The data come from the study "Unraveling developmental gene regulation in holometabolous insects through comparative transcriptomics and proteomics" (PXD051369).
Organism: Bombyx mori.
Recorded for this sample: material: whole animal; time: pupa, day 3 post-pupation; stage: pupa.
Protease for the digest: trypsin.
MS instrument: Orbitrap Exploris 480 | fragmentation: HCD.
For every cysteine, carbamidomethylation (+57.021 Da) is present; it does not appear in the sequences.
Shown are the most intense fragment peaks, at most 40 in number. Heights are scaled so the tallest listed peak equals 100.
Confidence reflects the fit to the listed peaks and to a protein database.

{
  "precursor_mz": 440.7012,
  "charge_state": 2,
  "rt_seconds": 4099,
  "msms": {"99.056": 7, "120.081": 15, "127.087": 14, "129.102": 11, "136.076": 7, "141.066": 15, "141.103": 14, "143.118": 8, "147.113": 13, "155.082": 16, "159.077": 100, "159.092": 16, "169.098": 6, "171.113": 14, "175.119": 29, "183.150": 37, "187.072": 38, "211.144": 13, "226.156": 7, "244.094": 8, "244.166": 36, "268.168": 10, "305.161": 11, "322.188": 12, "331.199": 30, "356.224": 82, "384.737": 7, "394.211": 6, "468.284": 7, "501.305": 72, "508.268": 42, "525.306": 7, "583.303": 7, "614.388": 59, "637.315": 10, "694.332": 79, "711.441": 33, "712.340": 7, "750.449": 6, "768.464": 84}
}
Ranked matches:
  DAGEWFR	0.99
Mods: none
Matched intensity: 36%
Cleavages seen: 5 of 6
Observed mass: 879.388 Da
Order not fixed by the main ion series: D1-A2
Fragment matches: 120.081 immonium F; 159.077 a2; 159.092 immonium W; 175.119 y1; 187.072 b2; 244.094 b3; 305.161 y2-NH3; 322.188 y2; 508.268 y3; 637.315 y4; 694.332 y5